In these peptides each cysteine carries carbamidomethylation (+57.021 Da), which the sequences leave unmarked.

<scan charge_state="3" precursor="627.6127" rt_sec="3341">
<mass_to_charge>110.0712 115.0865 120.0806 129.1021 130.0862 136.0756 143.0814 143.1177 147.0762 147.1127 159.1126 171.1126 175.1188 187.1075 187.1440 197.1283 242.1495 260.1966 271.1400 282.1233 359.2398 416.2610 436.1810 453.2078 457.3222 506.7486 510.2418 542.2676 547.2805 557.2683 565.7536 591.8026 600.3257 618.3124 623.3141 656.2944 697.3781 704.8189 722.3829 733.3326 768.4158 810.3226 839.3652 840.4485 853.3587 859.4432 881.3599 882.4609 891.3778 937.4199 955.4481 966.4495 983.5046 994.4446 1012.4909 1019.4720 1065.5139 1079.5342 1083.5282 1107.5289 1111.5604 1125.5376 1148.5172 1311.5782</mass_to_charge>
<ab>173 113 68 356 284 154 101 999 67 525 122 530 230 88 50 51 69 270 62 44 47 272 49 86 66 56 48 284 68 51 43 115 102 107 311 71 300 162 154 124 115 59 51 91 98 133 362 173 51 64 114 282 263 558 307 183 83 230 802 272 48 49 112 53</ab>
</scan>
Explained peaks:
623.3141,y5
175.1188,y1
1019.4720,y8
110.0712,imm H
704.8189,y11^2+
722.3829,y6
136.0756,imm Y
859.4432,y7
733.3326,y12^2+
159.1126,a2
1148.5172,y9
187.1075,b2
453.2078,y3
656.2944,y10^2+
1311.5782,y10
891.3778,y15^2+
436.1810,y3-17
510.2418,y8^2+
565.7536,y9-18^2+
Match: VSDNGPYECHVGIYDR 99%
Modified residues: only the fixed ones
Calculated mass: 1879.8159 Da
Precursor error: +0.2 ppm
Share of listed intensity explained: 21%
Backbone bonds with an ion: 12 of 15
Protein: Immunoglobulin superfamily member 21 (IGSF21, F1MIH0)
Organism: Bos taurus
Observed mass: 1879.816 Da
Order taken from the database: D3-N4, G12-I13, Y14-D15

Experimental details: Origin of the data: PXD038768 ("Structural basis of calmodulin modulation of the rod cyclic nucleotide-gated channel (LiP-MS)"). The sample was prepared from Bos taurus. Sample conditions: material: rod outer segment membranes. Proteolytic enzyme: trypsin. Which instrument and fragmentation? Orbitrap Exploris 480 and HCD.